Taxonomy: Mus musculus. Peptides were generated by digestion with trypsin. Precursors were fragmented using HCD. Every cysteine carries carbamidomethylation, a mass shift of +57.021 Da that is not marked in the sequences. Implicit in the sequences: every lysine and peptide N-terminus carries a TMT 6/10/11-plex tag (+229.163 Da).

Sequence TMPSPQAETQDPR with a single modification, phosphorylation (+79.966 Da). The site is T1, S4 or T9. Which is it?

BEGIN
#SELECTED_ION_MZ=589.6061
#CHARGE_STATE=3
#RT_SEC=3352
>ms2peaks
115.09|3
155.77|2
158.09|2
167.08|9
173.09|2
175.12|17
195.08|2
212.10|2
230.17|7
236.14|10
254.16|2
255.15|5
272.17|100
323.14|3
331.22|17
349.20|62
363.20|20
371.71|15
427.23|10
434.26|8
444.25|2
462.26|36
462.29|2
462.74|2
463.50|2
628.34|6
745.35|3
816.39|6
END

The site of modification is S4; the peptide is TMPS[Phospho]PQAETQDPR. The modification must be on S4, not on T1, to fit b1 at 331.22 and b2 at 462.26. A fit to y6 at 745.35 and y7 at 816.39 is obtained with S4 and not with T9.

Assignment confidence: 0.99
Peak labels: [(175.12, "y1 +R"), (272.17, "y2 +P"), (745.35, "y6"), (816.39, "y7 +A"), (331.22, "b1 +T"), (462.26, "b2 +M"), (158.09, "y1-NH3"), (254.16, "y2-H2O"), (255.15, "y2-NH3"), (444.25, "b2-H2O"), (628.34, "b4-H3PO4"), (434.26, "a2"), (230.17, "intact tag")]